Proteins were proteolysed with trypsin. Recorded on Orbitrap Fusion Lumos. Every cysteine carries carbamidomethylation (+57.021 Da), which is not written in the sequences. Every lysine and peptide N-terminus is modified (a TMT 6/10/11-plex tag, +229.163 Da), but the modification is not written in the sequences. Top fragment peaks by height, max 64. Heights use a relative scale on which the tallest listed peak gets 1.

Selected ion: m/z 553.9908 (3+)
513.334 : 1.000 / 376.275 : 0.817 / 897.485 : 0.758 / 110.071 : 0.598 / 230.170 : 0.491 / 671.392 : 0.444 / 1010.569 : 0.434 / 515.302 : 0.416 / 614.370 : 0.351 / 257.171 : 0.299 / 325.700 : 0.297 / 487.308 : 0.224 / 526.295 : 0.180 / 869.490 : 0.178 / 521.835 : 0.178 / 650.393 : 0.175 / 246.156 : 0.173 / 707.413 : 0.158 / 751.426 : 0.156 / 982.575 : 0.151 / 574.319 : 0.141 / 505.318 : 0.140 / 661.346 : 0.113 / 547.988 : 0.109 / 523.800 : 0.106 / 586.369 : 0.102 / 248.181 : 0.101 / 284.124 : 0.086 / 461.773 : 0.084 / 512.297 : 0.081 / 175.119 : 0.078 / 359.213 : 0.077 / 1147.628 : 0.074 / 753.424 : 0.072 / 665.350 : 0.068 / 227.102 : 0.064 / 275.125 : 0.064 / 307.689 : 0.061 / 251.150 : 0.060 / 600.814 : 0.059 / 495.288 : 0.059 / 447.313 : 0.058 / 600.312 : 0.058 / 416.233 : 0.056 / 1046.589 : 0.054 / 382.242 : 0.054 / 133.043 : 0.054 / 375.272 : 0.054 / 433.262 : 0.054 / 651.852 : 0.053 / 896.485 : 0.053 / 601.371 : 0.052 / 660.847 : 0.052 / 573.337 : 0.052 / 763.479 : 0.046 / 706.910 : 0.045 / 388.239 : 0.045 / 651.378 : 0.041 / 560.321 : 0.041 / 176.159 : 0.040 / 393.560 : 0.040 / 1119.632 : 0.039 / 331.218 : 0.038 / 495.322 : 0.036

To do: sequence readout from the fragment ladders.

The precursor ion (m/z 553.9908, charge 3+) has a neutral mass of 1658.951 Da.

The y ladder begins at 19.018 (water plus a proton) and is read from the C-terminus:
y1 376.275: +357.257 = K(+229.16)
y2 513.334: +137.059 = H
y3 650.393: +137.059 = H
y4 763.479: +113.086 = L/I
y ion 1046.589: +283.110 = residues left unassigned
The last y ion falls 613.37 short of MH+, which corresponds to residues left unassigned

Beginning at a proton (1.007), read the b ions from the N-terminus:
b1 359.213: +358.206 = E with the terminal +229.16
b2 416.233: +57.020 = G
b3 515.302: +99.069 = V
b4 614.370: +99.068 = V
b5 671.392: +57.022 = G
b7 897.485: +226.093 = a gap that may be E + P (this step gives no order)
b8 1010.569: +113.084 = L/I
b9 1147.628: +137.059 = H
From the last b ion to the whole peptide (MH+, less water): 494.32 = a gap that may be H + K(+229.16) (this step gives no order)

Partial sequence: EGVVG[226.093]LHHK. Leu and Ile weigh the same, so both are written L.

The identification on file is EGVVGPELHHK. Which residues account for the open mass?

Gap 226.093 -> PE (226.095)
The peptide's calculated mass is 1658.951 Da.

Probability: 99%
Peak identities:
m/z 110.07: imm(H)
m/z 227.10: internal PE
m/z 230.17: tag ion
m/z 251.15: internal LH
m/z 257.17: y2++
m/z 275.13: internal HH
m/z 284.12: internal GPE
m/z 325.70: y3++
m/z 331.22: a1
m/z 359.21: b1
m/z 376.28: y1
m/z 382.24: y4++
m/z 388.24: a2
m/z 416.23: b2
m/z 487.31: a3
m/z 495.29: y6++
m/z 495.32: y2-H2O
m/z 513.33: y2
m/z 515.30: b3
m/z 523.80: y7++
m/z 547.99: precursor-H2O+++
m/z 573.34: y8++
m/z 574.32: b9++
m/z 614.37: b4
m/z 650.39: y3
m/z 651.38: y10++
m/z 671.39: b5
m/z 763.48: y4
m/z 869.49: a7
m/z 897.49: b7
m/z 982.58: a8
m/z 1010.57: b8
m/z 1046.59: y7
m/z 1119.63: a9
m/z 1147.63: b9